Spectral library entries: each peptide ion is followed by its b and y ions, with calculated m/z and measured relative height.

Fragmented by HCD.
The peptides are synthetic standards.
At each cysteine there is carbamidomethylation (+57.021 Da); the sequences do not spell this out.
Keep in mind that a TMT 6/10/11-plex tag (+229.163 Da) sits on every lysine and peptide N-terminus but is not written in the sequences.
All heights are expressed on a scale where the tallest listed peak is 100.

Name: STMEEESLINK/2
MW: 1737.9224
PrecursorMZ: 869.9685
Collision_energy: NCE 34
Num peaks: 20
317.202 39 b1
376.276 57 y1
418.250 35 b2
490.319 100 y2
549.290 29 b3
603.403 52 y3
678.333 47 b4
716.487 19 y4
803.519 40 y5
807.376 41 b5
932.561 24 y6
936.418 43 b6
1023.450 40 b7
1061.604 21 y7
1136.534 37 b8
1190.647 12 y8
1249.618 23 b9
1321.687 6 y9
1363.661 8 b10
1422.735 9 y10

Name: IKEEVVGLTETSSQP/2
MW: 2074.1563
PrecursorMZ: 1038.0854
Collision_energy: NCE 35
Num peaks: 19
116.071 7 y1
244.129 2 y2
343.254 7 b1
607.381 100 b7++
663.924 88 b8++
700.512 3 b2
714.447 56 b9++
778.969 74 b10++
829.492 52 b11++
873.008 12 b12++
916.524 11 b13++
958.597 31 b4
980.554 11 b14++
1057.666 39 b5
1156.734 34 b6
1213.756 26 b7
1326.840 23 b8
1427.887 7 b9
1556.930 6 b10

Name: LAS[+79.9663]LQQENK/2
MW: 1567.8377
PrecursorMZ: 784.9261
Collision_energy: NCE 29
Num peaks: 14
343.254 100 b1
376.276 57 y1
414.291 87 b2
490.319 72 y2
581.290 5 b3
619.361 38 y3
747.420 57 y4
822.432 14 b5
875.478 32 y5
950.491 9 b6
988.562 50 y6
1079.534 7 b7
1155.561 8 y7
1226.598 8 y8

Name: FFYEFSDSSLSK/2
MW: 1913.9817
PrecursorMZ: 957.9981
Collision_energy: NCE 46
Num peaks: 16
376.276 19 y1
377.239 100 b1
463.308 24 y2
524.307 60 b2
576.392 7 y3
663.424 5 y4
687.370 24 b3
750.456 9 y5
816.413 26 b4
865.483 2 y6
952.515 2 y7
963.481 4 b5
1050.513 1 b6
1099.583 1 y8
1165.540 6 b7
1252.572 1 b8